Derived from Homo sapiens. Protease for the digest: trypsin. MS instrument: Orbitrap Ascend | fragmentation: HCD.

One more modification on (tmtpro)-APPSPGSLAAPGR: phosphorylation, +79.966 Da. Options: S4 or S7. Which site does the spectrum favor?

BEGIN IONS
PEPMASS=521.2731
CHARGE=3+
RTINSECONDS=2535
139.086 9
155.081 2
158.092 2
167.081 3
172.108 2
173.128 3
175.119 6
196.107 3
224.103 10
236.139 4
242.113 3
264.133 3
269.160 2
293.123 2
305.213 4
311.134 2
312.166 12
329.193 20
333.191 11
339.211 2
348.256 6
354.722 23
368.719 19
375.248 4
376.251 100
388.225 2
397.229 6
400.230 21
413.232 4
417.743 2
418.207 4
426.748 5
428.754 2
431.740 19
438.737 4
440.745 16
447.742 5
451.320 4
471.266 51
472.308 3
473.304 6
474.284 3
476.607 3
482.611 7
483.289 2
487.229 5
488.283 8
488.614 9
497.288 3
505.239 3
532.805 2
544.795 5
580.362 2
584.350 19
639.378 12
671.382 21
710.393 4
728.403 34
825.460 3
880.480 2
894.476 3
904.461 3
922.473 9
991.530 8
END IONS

The modified residue is S4: (tmtpro)-APPS(ph)PGSLAAPGR. For y9²⁺ at 413.232, y7 at 671.382 and y8 at 728.403, S4 gives a match and placement on S7 gives none.

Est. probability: 99%
Explained peaks: int(PG) = 155.081, y1-NH3 = 158.092, y1 = 175.119, int(PGS-H2O) = 224.103, y5²⁺ = 236.139, int(PGS) = 242.113, whole tag = 305.213, y3-NH3 = 312.166, y3 = 329.193, a1 = 348.256, b1 = 376.251, y4 = 400.230, y9²⁺ = 413.232, y10-H3PO4²⁺ = 447.742, y5 = 471.266, b2 = 473.304, prec-H3PO4³⁺ = 488.614, y12-H3PO4²⁺ = 544.795, y6 = 584.350, b4-H3PO4 = 639.378, y7 = 671.382, y8-H2O = 710.393, y8 = 728.403, y9 = 825.460, b7-H3PO4 = 880.480, y10-H3PO4 = 894.476, y11-H3PO4 = 991.530